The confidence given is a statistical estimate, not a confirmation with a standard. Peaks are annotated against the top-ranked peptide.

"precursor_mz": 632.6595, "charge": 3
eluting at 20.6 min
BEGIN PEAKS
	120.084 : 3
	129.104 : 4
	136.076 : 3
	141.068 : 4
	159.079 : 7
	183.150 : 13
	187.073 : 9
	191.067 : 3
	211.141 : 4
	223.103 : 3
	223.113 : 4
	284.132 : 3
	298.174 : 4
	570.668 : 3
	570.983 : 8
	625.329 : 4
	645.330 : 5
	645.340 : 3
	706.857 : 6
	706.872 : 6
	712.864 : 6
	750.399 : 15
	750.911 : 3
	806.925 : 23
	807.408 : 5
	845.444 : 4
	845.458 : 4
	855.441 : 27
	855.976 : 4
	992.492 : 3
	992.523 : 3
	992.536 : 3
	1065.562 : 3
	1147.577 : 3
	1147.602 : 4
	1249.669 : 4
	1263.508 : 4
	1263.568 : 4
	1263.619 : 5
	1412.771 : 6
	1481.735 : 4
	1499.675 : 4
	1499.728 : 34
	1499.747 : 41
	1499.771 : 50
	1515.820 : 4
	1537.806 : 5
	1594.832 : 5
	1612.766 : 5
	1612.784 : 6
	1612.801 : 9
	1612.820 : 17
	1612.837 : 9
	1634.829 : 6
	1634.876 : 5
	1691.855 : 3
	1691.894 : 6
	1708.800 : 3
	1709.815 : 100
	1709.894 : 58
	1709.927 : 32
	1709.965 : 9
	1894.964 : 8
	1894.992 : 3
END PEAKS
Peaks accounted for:
  191.067 y2 +DG
  645.330 y6
  845.444 y8 +SL
  992.523 y9 +F
  1249.669 y11 +TR
  625.329 y11++
  706.872 y12++ +Y
  1499.771 y13 +S
  1612.837 y14 +L
  806.925 y14++
  1709.894 y15 +P
  855.441 y15++
  187.073 b2 +GE
  1481.735 y13-H2O
  1594.832 y14-H2O
  1691.894 y15-H2O
  159.079 a2
  298.174 internal PLS
  136.076 Imm-Y
Top candidate: GEPLSYTRFSLARQVDG - firm, 99%
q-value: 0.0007; From protein: Transferrin receptor protein 1 (TFRC, P02786)

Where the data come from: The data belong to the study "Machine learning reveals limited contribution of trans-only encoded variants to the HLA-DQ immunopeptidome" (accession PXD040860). The sample material stems from Homo sapiens. Enzyme: none (no digestion step). Recorded on TripleTOF 5600.